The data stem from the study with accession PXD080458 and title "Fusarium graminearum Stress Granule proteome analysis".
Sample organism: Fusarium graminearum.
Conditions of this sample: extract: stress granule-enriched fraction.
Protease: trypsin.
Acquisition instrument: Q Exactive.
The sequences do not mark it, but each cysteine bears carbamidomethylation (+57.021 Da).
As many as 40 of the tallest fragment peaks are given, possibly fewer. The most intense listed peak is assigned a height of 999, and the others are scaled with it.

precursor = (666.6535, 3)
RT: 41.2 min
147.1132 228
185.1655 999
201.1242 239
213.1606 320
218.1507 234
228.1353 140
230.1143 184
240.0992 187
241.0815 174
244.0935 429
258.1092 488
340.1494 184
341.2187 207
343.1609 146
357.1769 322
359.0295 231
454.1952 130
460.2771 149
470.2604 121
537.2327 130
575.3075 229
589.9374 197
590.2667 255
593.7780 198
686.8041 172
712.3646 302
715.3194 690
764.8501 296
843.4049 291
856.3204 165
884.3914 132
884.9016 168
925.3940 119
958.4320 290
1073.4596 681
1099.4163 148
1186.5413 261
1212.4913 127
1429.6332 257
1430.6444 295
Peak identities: 147.1132 y1; 218.1507 y2; 460.2771 y4; 575.3075 y5; 712.3646 y6; 843.4049 y7; 958.4320 y8; 1073.4596 y9; 537.2327 y9++; 1186.5413 y10; 593.7780 y10++; 686.8041 y12++; 1429.6332 y13; 715.3194 y13++; 764.8501 y14++; 213.1606 b2; 341.2187 b3; 470.2604 b4; 201.1242 y2-NH3; 884.3914 y16-H2O++; 185.1655 a2; 228.1353 VQ internal; 230.1143 QE-CO internal; 240.0992 QE-H2O internal; 244.0935 GGE internal; 258.1092 QE internal; 343.1609 EVGG internal; 357.1769 VQE internal; 1430.6444 y13 isotope
ID: LVQEVGGEIDDMHDELAK [99%]
Elemental formula: C84H136N22O32S
Calculated monoisotopic mass: 1996.9412 Da
Matched intensity: 82%
Bonds covered: 14 of 17
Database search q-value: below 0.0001
Protein's organism: Gibberella zeae
Precursor neutral mass: 1996.939 Da
Residues the ladder does not order: L1-V2, G7-E8, E15-L16